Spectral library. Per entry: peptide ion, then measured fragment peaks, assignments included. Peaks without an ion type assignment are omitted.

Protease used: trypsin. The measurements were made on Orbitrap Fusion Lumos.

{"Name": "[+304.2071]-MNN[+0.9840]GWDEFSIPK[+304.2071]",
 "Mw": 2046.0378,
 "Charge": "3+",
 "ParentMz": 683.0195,
 "peak_list": {"120.080": [110, "imm F"], "159.091": [92, "imm W"], "217.082": [28, "internal DE-28"], "245.076": [80, "internal DE"], "274.689": [154, "y2^2+"], "302.113": [33, "internal WD"], "305.213": [57, "cleaved tag"], "436.254": [99, "b1"], "451.319": [194, "y1"], "548.371": [999, "y2"], "550.296": [110, "b2"], "661.456": [27, "y3"], "665.323": [133, "b3"], "694.349": [18, "a4"], "722.345": [251, "b4"], "748.485": [32, "y4"], "880.428": [56, "a5"], "908.423": [148, "b5"], "1023.450": [179, "b6"], "1124.502": [19, "a7"], "1152.493": [147, "b7"], "1368.581": [117, "b9-18"], "1386.599": [20, "b9"]}}
ID confidence: 99%

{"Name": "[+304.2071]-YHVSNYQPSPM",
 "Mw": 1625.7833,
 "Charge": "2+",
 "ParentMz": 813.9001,
 "peak_list": {"157.097": [46, "internal PS-28"], "185.092": [46, "internal PS"], "247.111": [999, "y2"], "292.128": [43, "internal YQ"], "334.142": [146, "y3"], "431.194": [146, "y4"], "444.239": [284, "b5-18^2+"], "444.733": [51, "b5-17^2+"], "453.244": [375, "b5^2+"], "468.279": [109, "b1"], "526.266": [49, "b6-17^2+"], "534.777": [435, "b6^2+"], "577.345": [54, "a2"], "589.802": [56, "b7-18^2+"], "590.291": [73, "b7-17^2+"], "598.805": [233, "b7^2+"], "605.338": [490, "b2"], "676.411": [87, "a3"], "704.408": [297, "b3"], "791.439": [119, "b4"], "905.481": [299, "b5"], "1040.551": [111, "a6"], "1068.545": [266, "b6"], "1168.610": [108, "a7"], "1196.605": [244, "b7"]}}
ID confidence: 99%

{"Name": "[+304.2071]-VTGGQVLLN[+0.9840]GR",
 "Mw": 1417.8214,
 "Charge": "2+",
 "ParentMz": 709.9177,
 "peak_list": {"232.140": [999, "y2"], "305.214": [193, "cleaved tag"], "330.140": [78, "y3-17"], "347.167": [322, "y3"], "376.288": [91, "a1"], "404.283": [212, "b1"], "443.224": [64, "y4-17"], "505.332": [64, "b2"], "747.433": [250, "b5"], "846.500": [244, "b6"], "914.504": [57, "y9"], "959.585": [189, "b7"], "1015.551": [197, "y10"], "1072.671": [74, "b8"], "1187.695": [253, "b9"]}}
ID confidence: 99%

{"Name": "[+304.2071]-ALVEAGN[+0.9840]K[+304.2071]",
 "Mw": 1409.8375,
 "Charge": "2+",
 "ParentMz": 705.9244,
 "peak_list": {"305.214": [317, "cleaved tag"], "348.258": [116, "a1"], "376.251": [695, "b1"], "451.320": [999, "y1"], "489.336": [533, "b2"], "560.409": [55, "a3"], "566.346": [195, "y2"], "588.404": [435, "b3"], "623.369": [402, "y3"], "694.404": [312, "y4"], "696.916": [156, "parent-18^2+"], "717.448": [364, "b4"], "788.485": [200, "b5"], "823.448": [316, "y5"], "845.504": [111, "b6"], "922.516": [236, "y6"], "960.530": [504, "b7"], "1035.606": [206, "y7"]}}
ID confidence: 99%